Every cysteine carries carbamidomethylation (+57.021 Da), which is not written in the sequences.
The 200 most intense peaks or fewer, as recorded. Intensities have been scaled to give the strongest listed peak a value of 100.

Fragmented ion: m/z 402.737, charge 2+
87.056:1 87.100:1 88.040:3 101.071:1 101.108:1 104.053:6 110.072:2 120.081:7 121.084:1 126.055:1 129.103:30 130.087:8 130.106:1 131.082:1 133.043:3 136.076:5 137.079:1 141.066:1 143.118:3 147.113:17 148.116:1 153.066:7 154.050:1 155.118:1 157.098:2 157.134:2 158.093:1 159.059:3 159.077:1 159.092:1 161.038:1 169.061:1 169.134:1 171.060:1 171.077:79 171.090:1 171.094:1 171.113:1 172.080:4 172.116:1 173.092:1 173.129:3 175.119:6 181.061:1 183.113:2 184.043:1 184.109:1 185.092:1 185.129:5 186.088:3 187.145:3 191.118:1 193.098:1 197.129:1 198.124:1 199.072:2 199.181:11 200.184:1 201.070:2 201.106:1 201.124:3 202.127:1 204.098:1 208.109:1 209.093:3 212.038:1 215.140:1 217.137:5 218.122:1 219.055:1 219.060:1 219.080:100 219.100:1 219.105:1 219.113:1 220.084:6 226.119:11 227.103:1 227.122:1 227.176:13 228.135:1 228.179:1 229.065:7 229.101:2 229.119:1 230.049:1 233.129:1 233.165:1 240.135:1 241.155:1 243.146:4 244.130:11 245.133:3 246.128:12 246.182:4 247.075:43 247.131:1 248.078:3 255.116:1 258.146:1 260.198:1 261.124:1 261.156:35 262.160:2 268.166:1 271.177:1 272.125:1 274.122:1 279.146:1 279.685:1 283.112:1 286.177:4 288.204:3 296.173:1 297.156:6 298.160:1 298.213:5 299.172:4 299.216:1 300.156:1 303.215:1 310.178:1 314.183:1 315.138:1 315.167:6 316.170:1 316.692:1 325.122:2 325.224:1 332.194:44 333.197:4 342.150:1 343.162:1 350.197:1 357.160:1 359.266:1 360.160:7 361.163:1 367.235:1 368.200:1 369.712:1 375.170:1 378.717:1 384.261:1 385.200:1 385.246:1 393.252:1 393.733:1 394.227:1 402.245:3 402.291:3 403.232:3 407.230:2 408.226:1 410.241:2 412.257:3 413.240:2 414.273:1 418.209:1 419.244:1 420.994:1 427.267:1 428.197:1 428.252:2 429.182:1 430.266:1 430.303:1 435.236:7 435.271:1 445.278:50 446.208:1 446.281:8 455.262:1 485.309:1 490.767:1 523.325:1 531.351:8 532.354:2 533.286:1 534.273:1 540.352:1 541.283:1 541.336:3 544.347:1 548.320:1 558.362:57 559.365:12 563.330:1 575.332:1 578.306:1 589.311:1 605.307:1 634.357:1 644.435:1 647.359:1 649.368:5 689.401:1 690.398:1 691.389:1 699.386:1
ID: CLTALVK (0.90)
Elemental formula: C35H65N9O10S
Intensity explained: 12%
Cleavages seen: 6 of 6
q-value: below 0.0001
Order not fixed by the main ion series: none
Assigned peaks: 101.108 = immonium K, 129.103 = y1-H2O, 130.087 = y1-NH3, 130.106 = y1-H2O iso1, 133.043 = a1, 147.113 = y1, 148.116 = y1 iso1, 246.128 = a2, 246.182 = y2, 247.131 = a2 iso1, 274.122 = b2, 357.160 = b3-H2O, 359.266 = y3, 375.170 = b3, 393.733 = precursor-H2O++, 394.227 = precursor-NH3++, 418.209 = a4, 428.197 = b4-H2O, 430.303 = y4, 446.208 = b4, 531.351 = y5, 532.354 = y5 iso1, 541.283 = b5-H2O, 644.435 = y6
Likely interfering peptide: DMLLANK, 2+, precursor 402.72. Ions: 247.075 = b2, 261.156 = y2, 332.194 = y3, 360.160 = b3, 445.278 = y4, 558.362 = y5, 689.401 = y6

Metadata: Origin (species): Cricetulus griseus. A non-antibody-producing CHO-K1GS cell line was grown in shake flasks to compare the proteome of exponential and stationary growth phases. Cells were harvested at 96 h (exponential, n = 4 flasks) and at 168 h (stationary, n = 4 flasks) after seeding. Recorded for this sample: strain: CHO-K1GS (non-antibody producing); material: cell pellet; medium: CD FortiCHO with 4 mM L-glutamine; treatment: cycloheximide before harvest; dose: 100 µg/ml for 5 min; time: 96 h (exponential phase). Protein cleavage by trypsin. Acquired on Orbitrap Eclipse with HCD.